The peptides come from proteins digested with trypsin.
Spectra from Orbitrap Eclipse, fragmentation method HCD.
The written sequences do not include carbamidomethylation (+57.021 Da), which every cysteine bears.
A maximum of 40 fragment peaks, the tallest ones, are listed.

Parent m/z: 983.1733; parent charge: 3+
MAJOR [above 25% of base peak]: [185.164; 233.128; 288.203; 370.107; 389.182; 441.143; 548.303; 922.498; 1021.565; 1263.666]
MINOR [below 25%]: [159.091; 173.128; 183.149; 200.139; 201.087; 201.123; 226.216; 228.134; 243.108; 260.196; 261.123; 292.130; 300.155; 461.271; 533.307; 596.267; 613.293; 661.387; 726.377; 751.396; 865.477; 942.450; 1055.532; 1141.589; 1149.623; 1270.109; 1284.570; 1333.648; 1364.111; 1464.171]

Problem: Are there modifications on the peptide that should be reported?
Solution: No, none to report.

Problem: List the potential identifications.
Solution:
  AEVANQISEIVNSETVNQVGGFISSNLK - 99%

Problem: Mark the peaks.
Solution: 173.128 = internal-IS-CO; 200.139 = internal-QV-CO; 201.087 = b2; 201.123 = internal-IS; 228.134 = internal-QV; 243.108 = internal-NQ; 260.196 = y2; 300.155 = b3; 461.271 = y4; 548.303 = y5; 596.267 = b6-NH3; 613.293 = b6; 661.387 = y6; 726.377 = b7; 865.477 = y8; 922.498 = y9; 942.450 = b9; 1021.565 = y10; 1055.532 = b10; 1149.623 = y11; 1263.666 = y12

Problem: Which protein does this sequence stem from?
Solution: Apolipophorins (apolpp, Q9V496), residues 546 to 573 (shared; other genes: 1).